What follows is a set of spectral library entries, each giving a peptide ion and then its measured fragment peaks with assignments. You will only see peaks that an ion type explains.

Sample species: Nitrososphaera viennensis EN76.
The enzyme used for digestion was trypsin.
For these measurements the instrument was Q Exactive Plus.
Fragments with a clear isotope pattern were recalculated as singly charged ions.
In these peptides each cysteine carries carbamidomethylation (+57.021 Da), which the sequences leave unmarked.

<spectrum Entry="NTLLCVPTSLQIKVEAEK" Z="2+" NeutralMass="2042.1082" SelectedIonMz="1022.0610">
<mass_to_charge>198.087 215.140 216.098 301.187 311.172 329.182 347.193 442.265 575.303 602.296 640.363 703.396 1342.754 1441.826 1601.855</mass_to_charge>
<height>3 2 16 4 8 19 2 8 3 2 2 3 100 10 23</height>
<label>"b2-H2O" "internal-TL" "b2" "a3" "b3-H2O" "b3" "y3" "b4" "y5" "b5" "internal-PTSLQI" "y6" "y12" "y13" "y14"</label>
</spectrum>
Estimated confidence: 99%